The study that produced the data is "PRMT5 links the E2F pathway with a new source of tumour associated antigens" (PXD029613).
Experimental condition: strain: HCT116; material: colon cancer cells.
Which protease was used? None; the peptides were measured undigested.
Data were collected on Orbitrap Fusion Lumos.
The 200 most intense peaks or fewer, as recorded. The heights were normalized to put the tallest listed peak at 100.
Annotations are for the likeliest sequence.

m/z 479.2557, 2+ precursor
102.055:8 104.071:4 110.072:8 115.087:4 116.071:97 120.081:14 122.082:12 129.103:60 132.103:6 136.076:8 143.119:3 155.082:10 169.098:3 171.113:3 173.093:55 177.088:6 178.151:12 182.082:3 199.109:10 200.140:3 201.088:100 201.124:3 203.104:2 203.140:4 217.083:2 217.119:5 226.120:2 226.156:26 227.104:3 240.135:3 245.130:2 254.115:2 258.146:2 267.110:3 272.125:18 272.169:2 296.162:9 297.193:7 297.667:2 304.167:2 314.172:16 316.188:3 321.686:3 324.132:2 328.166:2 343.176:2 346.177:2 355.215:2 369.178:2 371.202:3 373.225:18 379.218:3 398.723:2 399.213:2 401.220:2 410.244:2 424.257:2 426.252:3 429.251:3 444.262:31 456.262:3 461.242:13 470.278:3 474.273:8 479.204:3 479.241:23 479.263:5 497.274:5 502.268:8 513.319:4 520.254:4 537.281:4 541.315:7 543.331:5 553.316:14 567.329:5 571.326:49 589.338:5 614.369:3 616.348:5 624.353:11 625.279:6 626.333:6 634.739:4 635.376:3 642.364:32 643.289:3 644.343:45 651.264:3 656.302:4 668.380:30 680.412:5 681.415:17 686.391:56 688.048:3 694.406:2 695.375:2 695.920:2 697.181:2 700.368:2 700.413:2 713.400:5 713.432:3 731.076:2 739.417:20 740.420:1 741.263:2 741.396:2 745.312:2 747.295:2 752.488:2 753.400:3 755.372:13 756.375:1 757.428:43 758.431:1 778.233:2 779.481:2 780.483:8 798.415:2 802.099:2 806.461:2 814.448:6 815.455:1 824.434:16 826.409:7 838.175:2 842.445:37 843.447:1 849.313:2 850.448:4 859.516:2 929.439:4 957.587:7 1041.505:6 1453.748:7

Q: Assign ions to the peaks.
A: 116.07 y1, 217.12 y2, 314.17 y3, 461.24 y4, 589.34 y5, 686.39 y6, 757.43 y7, 379.22 y7^2+, 201.09 b2, 272.13 b3, 369.18 b4, 497.27 b5, 644.34 b6, 741.40 b7, 371.20 b7^2+, 842.45 b8, 199.11 y2-H2O, 296.16 y3-H2O, 571.33 y5-H2O, 668.38 y6-H2O, 739.42 y7-H2O, 254.12 b3-H2O, 240.14 b5-H2O^2+, 626.33 b6-H2O, 824.43 b8-H2O, 173.09 a2, 616.35 a6, 713.40 a7, 814.45 a8, 169.10 internal AP, 226.16 internal PK, 245.13 internal FP, 297.19 internal APK, 328.17 internal FPT-H2O, 346.18 internal FPT, 373.23 internal PKF, 444.26 internal APKF, 470.28 internal PKFP, 474.27 internal KFPT, 102.06 imm. E, 120.08 imm. F, 740.42 y7-H2O M+1, 758.43 y7 M+1, 815.46 a8 M+1, 843.45 b8 M+1

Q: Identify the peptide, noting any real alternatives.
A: AEAPKFPTP (prob. 0.99)

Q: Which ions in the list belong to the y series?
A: y1, y2, y3, y4, y5, y6 and y7.

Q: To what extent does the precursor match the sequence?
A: Referenced to the computed m/z of 479.2556, the error is +0.1 ppm.